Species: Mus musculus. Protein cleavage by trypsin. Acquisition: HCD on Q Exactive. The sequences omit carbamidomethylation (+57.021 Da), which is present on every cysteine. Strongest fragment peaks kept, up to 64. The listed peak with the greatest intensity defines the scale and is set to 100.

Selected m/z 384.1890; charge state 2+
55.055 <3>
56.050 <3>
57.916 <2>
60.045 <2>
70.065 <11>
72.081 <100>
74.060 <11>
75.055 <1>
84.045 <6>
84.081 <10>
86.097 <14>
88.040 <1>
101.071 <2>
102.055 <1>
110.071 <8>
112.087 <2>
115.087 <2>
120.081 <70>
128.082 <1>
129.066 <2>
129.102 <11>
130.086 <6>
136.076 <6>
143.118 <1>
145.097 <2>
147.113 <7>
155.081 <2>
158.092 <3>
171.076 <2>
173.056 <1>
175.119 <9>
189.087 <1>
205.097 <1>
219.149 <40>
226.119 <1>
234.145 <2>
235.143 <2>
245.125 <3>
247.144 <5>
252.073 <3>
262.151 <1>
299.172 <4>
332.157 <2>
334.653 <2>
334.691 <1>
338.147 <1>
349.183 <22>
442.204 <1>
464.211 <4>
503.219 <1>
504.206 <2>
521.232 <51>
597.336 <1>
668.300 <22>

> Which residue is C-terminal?
R = arginine.

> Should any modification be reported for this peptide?
Nope.

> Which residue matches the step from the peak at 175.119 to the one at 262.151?
The separation is 87.032, consistent with serine (S) at residue mass 87.032.

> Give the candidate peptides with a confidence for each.
1. VFGDSSR, probability 0.99

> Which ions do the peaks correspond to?
60.045 → immonium S
72.081 → immonium V
88.040 → immonium D
112.087 → immonium R-NH3
120.081 → immonium F
158.092 → y1-NH3
173.056 → internal GD
175.119 → y1
205.097 → internal FG
219.149 → a2
245.125 → y2-NH3
247.144 → b2
262.151 → y2
332.157 → y3-NH3
334.653 → y6++
349.183 → y3
464.211 → y4
503.219 → y5-H2O
504.206 → y5-NH3
521.232 → y5
668.300 → y6

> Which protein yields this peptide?
Alpha-internexin (Ina, P46660), residues 18 to 24 (shared; other genes: 1).

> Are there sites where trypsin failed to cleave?
It has none.

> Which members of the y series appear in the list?
y1, y2, y3, y4, y5 and y6.